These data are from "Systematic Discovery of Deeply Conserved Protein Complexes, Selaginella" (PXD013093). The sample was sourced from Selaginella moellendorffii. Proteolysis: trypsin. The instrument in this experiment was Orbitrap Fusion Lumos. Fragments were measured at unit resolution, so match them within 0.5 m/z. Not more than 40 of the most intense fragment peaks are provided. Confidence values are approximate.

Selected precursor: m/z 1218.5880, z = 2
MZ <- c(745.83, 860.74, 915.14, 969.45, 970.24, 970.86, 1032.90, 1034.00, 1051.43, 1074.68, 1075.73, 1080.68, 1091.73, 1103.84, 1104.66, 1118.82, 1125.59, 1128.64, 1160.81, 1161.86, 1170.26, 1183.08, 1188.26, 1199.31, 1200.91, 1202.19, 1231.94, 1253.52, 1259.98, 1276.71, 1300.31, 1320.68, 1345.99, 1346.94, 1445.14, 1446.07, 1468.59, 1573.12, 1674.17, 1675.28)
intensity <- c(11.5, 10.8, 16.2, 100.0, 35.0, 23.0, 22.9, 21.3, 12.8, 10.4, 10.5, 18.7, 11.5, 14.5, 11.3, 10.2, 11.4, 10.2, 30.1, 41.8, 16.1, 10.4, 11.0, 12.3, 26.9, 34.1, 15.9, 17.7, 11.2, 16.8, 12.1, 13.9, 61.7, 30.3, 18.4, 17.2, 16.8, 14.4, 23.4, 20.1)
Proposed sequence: NYQNGWTQVNAGGWDVAEIVSK [0.90]
Modifications: none; Monoisotopic mass: 2435.1506 Da; Mass error: +4.5 ppm; Matched intensity: 43%; Neutral mass: 2435.161 Da; Residues whose order the peaks leave open: Y2-W6, G13-W14, V16-K22
Peak assignments: 1345.99 = y13; 1161.86 = y21²⁺; 1346.94 = y13 13C; 1160.81 = y11; 1674.17 = y16; 1675.28 = y16 13C; 1445.14 = y14; 1446.07 = y14 13C; 1276.71 = b11; 1231.94 = y12; 1103.84 = y10; 1573.12 = y15; 745.83 = y7; 1091.73 = b9; 1104.66 = y10 13C; 860.74 = y8; 1074.68 = b9-NH3